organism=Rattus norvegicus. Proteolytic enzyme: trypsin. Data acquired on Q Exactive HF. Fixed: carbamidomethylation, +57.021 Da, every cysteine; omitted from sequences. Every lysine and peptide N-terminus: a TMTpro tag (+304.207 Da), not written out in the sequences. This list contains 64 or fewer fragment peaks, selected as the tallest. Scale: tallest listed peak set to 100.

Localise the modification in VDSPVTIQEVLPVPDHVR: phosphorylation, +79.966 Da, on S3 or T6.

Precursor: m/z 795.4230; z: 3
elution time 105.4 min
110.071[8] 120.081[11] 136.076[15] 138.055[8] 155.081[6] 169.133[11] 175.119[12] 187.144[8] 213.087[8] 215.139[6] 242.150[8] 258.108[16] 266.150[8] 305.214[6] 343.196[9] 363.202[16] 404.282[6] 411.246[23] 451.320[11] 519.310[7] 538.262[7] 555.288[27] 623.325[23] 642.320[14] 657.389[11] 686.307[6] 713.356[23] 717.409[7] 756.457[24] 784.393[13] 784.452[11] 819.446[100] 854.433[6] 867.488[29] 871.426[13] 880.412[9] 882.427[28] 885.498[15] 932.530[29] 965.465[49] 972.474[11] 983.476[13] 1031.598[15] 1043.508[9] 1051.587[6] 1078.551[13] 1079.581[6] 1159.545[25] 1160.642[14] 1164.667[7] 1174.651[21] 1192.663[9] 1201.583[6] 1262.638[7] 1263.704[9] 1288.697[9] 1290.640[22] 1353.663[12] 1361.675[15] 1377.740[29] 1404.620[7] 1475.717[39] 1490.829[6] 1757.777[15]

The modification is on S3: VDS[Phospho]PVTIQEVLPVPDHVR. The site that agrees with b3 at 686.307 and b5 at 882.427 is S3 and not T6.

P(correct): 99%
Fragment matches:
819.446: y7
965.465: b6-18
932.530: y8
882.427: b5
411.246: y3
623.325: y5
258.108: internal QE
885.498: b6-98
1031.598: y9
1160.642: y10
983.476: b6
1078.551: b7-18
175.119: y1
1353.663: b9
784.452: b5-98
343.196: internal TIQ
1288.697: y11
187.144: internal TI-28
110.071: H immonium
242.150: internal IQ
213.087: internal PD
519.310: b2
854.433: a5
404.282: b1
305.214: intact tag
215.139: internal TI
686.307: b3